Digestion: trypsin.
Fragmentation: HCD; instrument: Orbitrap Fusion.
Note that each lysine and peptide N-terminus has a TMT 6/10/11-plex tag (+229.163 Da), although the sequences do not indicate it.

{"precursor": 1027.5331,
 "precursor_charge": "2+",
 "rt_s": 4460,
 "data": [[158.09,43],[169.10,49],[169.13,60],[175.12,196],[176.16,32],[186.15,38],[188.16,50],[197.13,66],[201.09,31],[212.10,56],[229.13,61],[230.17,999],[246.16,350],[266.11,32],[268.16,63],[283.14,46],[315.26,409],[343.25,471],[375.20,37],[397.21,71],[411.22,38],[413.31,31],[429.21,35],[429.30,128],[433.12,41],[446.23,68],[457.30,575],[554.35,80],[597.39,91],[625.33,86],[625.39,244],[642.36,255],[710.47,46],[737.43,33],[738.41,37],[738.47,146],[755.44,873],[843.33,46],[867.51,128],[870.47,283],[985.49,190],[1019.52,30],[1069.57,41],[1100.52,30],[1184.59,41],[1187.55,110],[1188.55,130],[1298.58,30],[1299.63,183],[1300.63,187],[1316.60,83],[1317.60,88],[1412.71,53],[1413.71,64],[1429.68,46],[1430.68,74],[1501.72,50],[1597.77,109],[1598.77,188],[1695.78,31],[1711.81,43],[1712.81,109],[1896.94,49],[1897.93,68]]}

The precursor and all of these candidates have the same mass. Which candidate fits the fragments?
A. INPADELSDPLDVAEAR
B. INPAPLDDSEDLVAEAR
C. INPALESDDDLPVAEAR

C
Counting the matched b and y ions gives 15 for A, 11 for B and 24 for C.

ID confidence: 99%
Ion assignments:
- y1 +R, 175.12
- y2 +A, 246.16
- y3 +E, 375.20
- y4 +A, 446.23
- y6 +PV, 642.36
- y7 +L, 755.44
- y8 +D, 870.47
- y9 +D, 985.49
- y10 +D, 1100.52
- y11 +S, 1187.55
- y12 +E, 1316.60
- y13 +L, 1429.68
- y15 +PA, 1597.77
- y16 +N, 1711.81
- b1 +I, 343.25
- b2 +N, 457.30
- b3 +P, 554.35
- b4 +A, 625.39
- b5 +L, 738.47
- b6 +E, 867.51
- b8 +SD, 1069.57
- b9 +D, 1184.59
- b10 +D, 1299.63
- b11 +L, 1412.71
- y1-NH3, 158.09
- y2-NH3, 229.13
- y4-NH3, 429.21
- y6-NH3, 625.33
- y7-H2O, 737.43
- y7-NH3, 738.41
- y12-H2O, 1298.58
- a1, 315.26
- a2, 429.30
- a4, 597.39
- a5, 710.47
- int. PA, 169.10
- int. PV-CO, 169.13
- int. PV, 197.13
- int. AE, 201.09
- int. NP, 212.10
- int. PVA, 268.16
- int. NPA, 283.14
- int. PVAE, 397.21
- int. PALE, 411.22
- int. SDDD, 433.12
- whole tag, 230.17
- y11 isotope, 1188.55
- b10 isotope, 1300.63
- y12 isotope, 1317.60
- b11 isotope, 1413.71
- y13 isotope, 1430.68
- y15 isotope, 1598.77